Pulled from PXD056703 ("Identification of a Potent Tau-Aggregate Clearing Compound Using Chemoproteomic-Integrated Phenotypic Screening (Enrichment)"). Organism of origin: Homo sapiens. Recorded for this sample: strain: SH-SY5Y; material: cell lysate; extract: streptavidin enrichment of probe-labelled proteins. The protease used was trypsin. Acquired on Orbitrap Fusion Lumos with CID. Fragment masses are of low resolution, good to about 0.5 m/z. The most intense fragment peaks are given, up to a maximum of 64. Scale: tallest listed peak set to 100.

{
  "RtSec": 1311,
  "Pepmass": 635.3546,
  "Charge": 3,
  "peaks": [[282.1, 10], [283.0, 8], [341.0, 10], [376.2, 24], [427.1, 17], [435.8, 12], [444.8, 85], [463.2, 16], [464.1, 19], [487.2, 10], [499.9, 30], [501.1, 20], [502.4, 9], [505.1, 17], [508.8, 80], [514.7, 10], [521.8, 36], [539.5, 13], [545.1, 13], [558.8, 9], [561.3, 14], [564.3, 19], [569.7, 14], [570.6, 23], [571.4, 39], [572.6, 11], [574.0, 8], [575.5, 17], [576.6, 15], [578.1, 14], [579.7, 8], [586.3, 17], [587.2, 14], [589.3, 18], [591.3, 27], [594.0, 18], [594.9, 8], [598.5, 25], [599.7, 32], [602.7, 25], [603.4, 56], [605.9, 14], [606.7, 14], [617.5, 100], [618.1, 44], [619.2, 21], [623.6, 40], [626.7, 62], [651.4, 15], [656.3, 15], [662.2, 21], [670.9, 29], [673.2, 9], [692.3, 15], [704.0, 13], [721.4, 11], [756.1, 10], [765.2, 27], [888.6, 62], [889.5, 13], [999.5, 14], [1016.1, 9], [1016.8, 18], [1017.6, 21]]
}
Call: K[TMT6plex]EGNTEQPVQTSK[TMT6plex] 75%; or [TMT6plex]-KEGNTEQPVQTSK[TMT6plex] 5%
Positional isomers that this scan does not fully resolve.
Protein's organism: Homo sapiens
Interpreted peaks (first sequence): {"y(6) 2+ or b(6) 2+": 444.8, "y(7) 2+ or b(7) 2+": 508.8, "y(6) or b(6)": 888.6, "y(9) 2+": 623.6, "b(7)-H2O 2+ or y(7)-H2O 2+": 499.9, "b(10) 2+": 670.9, "y(1)": 376.2, "y(3)": 564.3, "y(2)": 463.2, "y(4)": 692.3, "b(11) 2+": 721.4, "b(2)": 487.2}